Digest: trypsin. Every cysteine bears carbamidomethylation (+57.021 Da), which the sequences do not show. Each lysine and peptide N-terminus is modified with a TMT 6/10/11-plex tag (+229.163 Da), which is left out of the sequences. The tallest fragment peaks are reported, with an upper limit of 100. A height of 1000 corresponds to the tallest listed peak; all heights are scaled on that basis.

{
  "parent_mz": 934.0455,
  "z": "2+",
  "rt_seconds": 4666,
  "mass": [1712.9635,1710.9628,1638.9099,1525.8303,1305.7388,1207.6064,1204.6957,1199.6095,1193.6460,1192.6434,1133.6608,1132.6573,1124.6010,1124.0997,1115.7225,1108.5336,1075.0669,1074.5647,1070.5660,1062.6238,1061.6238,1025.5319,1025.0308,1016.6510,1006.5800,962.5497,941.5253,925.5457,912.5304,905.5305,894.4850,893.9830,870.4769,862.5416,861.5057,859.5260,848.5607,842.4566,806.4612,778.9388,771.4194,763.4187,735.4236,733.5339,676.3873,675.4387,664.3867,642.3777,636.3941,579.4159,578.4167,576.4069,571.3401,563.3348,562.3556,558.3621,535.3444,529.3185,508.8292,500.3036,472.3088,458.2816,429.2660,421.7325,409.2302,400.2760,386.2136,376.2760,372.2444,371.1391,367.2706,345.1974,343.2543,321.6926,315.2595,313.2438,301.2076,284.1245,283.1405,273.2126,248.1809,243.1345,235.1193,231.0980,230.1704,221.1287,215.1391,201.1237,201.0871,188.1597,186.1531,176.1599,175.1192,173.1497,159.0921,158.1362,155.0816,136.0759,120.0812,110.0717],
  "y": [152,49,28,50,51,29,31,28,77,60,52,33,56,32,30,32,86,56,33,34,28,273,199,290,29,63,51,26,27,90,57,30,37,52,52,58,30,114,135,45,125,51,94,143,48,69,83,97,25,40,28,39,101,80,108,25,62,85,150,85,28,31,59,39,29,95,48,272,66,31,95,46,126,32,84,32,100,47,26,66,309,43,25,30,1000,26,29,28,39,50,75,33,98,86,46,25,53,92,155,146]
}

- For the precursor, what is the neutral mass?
  Subtract 1.00728 from the m/z and multiply the result by 2: 1866.076 Da.

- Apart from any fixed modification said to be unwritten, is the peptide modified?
  No modification to report.

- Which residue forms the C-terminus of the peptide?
  K = lysine.

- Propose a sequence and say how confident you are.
  LGYTAAVTGELWK
Match confidence: 99%

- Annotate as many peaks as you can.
  376.2760  y1
562.3556  y2
675.4387  y3
861.5057  y5
962.5497  y6
1061.6238  y7
1132.6573  y8
343.2543  b1
400.2760  b2
563.3348  b3
664.3867  b4
735.4236  b5
806.4612  b6
905.5305  b7
1006.5800  b8
1192.6434  b10
315.2595  a1
535.3444  a3
636.3941  a4
136.0759  immonium Y
159.0921  immonium W
230.1704  intact tag
1062.6238  y7 isotope
1193.6460  b10 isotope